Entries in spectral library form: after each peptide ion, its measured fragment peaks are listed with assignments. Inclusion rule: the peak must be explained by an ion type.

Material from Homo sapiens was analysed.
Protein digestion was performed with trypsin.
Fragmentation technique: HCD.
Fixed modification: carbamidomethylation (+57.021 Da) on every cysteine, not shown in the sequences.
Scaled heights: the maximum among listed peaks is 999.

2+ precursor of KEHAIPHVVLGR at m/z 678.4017
110.072,53 "imm. H"
175.119,22 "y1"
181.108,19 "internal HA-CO"
209.103,120 "internal HA"
232.140,19 "y2"
235.119,39 "internal PH"
240.134,37 "b2-H2O"
249.098,19 "internal EH-H2O"
258.145,29 "b2"
267.109,39 "internal EH"
320.135,16 "internal EHA-H2O"
322.187,82 "internal HAI"
334.187,17 "internal PHV"
338.146,59 "internal EHA"
345.224,23 "y3"
377.193,46 "b3-H2O"
389.240,15 "y7++"
395.203,65 "b3"
433.257,12 "internal PHVV"
438.245,17 "a4"
444.293,32 "y4"
448.227,18 "b4-H2O"
451.230,31 "internal EHAI"
466.241,105 "b4"
543.365,22 "y5"
546.341,15 "internal PHVVL"
549.830,249 "y10++"
561.313,44 "b5-H2O"
562.304,28 "b5-NH3"
579.325,308 "b5"
605.348,20 "y11-H2O++"
614.351,46 "y11++"
669.395,25 "p-H2O++"
669.892,42 "p-NH3++"
680.421,30 "y6"
760.448,32 "y7-NH3"
777.473,999 "y7"
890.557,200 "y8"
912.507,14 "b8"
961.594,184 "y9"
1011.571,11 "b9"
1098.652,56 "y10"
1227.699,22 "y11"
Conf.: high, 99%

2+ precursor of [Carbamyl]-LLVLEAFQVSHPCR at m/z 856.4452
185.164,42 "internal LV-CO"
213.159,68 "internal LV"
242.185,45 "a2"
270.180,999 "b2"
326.243,44 "internal LVL"
341.254,61 "a3"
342.202,55 "internal VLE"
369.249,933 "b3"
432.201,640 "y3"
455.286,38 "internal LVLE"
482.333,332 "b4"
551.265,65 "y9++"
569.260,243 "y4"
611.375,279 "b5"
615.786,73 "y10++"
656.291,398 "y5"
672.328,153 "y11++"
682.412,259 "b6"
721.861,136 "y12++"
755.357,252 "y6"
778.405,140 "y13++"
829.474,85 "b7"
847.936,115 "p-NH3++"
883.417,330 "y7"
957.543,75 "b8"
1030.485,500 "y8"
1056.611,50 "b9"
1101.522,518 "y9"
1213.540,41 "y10-NH3"
1230.566,642 "y10"
1262.687,64 "b11-H2O"
1343.649,648 "y11"
1442.716,179 "y12"
Conf.: high, 99%

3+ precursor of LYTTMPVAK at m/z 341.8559
129.103,423 "y1-H2O"
130.086,107 "y1-NH3"
136.076,286 "imm. Y"
147.113,302 "y1"
169.134,360 "internal PV-CO"
197.129,215 "internal PV"
200.140,135 "y2-H2O"
218.150,641 "y2"
249.160,448 "a2"
268.165,127 "internal PVA"
277.155,324 "b2"
317.217,131 "y3"
360.192,97 "b3-H2O"
378.204,61 "b3"
414.271,999 "y4"
461.239,372 "b4-H2O"
Conf.: high, 99%

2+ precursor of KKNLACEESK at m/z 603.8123
101.108,97 "a1"
129.102,999 "y1-H2O"
147.112,304 "y1"
234.144,332 "y2"
257.197,290 "b2"
363.183,81 "y3"
539.760,146 "y9++"
595.296,131 "p-NH3++"
652.254,104 "y5"
723.291,231 "y6"
836.364,126 "y7"
950.427,742 "y8"
973.467,118 "b8"
1078.509,407 "y9"
Conf.: high, 99%